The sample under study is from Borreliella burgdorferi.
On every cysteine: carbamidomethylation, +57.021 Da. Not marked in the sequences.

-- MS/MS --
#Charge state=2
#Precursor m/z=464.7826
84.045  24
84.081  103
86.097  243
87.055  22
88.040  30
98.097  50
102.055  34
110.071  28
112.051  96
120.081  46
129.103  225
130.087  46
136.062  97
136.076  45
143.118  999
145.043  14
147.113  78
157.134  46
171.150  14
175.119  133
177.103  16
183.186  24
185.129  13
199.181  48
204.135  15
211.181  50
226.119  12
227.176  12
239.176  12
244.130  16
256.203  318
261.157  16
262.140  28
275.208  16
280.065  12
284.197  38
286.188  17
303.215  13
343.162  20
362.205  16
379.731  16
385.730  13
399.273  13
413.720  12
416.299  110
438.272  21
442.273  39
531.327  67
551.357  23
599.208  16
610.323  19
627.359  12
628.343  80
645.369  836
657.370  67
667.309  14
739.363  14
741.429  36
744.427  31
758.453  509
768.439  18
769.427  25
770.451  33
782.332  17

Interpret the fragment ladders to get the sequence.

Precursor record: m/z 464.7826 | charge 2+ | neutral mass 927.551 Da.

Series: y; read from: C-terminus; start: water plus a proton (19.018):
y1 175.119: +156.101 = R
y2 303.215: +128.096 = K
y3 416.299: +113.084 = L/I
y4 531.327: +115.028 = a mass that would fit D
y5 645.369: +114.042 = N
From: last y ion; to: whole peptide (MH+); difference: 283.19 = a gap (residues unknown)

Result: [283.19 Da]N[115.028 Da]LKR, incomplete where a mass is shown. L stands for leucine or isoleucine, which have the same mass.

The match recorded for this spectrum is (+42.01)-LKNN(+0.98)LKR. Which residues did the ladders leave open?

- (+42.01)-LK: calculated 283.190, observed 283.19
- N(+0.98): calculated 115.027, observed 115.028
Whole peptide: calculated 927.550 Da, measured 927.551.

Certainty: 0.98
What each peak is:
| m/z | ion |
|---|---|
| 175.119 | y1+ |
| 303.215 | y2+ |
| 416.299 | y3+ |
| 531.327 | y4+ |
| 645.369 | y5+ |
| 284.197 | b2+ |
| 286.188 | y2-NH3+ |
| 399.273 | y3-NH3+ |
| 628.343 | y5-NH3+ |
| 256.203 | a2+ |
| 343.162 | int NN(+0.98)L |
| 84.081 | immonium K-NH3 |
| 86.097 | immonium L/I |
| 87.055 | immonium N |